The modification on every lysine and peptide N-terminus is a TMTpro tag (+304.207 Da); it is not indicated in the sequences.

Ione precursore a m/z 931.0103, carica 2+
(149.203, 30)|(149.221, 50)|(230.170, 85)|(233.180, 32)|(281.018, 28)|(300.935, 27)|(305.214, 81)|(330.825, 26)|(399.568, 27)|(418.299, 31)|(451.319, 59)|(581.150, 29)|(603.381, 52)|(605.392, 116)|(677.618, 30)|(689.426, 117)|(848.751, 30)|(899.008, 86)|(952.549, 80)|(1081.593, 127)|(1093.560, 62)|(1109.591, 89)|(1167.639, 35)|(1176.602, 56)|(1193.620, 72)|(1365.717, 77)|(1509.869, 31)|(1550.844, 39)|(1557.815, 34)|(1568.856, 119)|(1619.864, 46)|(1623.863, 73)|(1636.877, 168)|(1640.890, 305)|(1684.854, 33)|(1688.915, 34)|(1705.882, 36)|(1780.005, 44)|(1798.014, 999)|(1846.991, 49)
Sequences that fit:
  IRDQYEM[Oxidation]PGK (0.90)
Modifications: oxidation on M7
Chemical formula: C69[13C]14H135N17[15N]4O24S
Intensity explained: 20%
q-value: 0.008
Protein: Titin (Ttn, A2ASS6)
Location: 33794-33803
Protein's organism: Mus musculus
Neutral mass: 1860.006 Da
Order taken from the database: R2-D3, Q4-E6, P8-G9
Marked peaks: 305.214 = whole tag, 418.299 = b1, 451.319 = y1, 605.392 = y3, 689.426 = b3, 899.008 = prec-CH4SO++, 1081.593 = a6, 1109.591 = b6

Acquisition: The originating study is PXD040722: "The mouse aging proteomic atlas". Source organism: Mus musculus. Sample details: strain: C57BL/6J; genotype: wild type; mixed in run: ages 6, 15, 24 and 30 months. The protease here was trypsin. The experiment used Orbitrap Fusion Lumos as its mass spectrometer.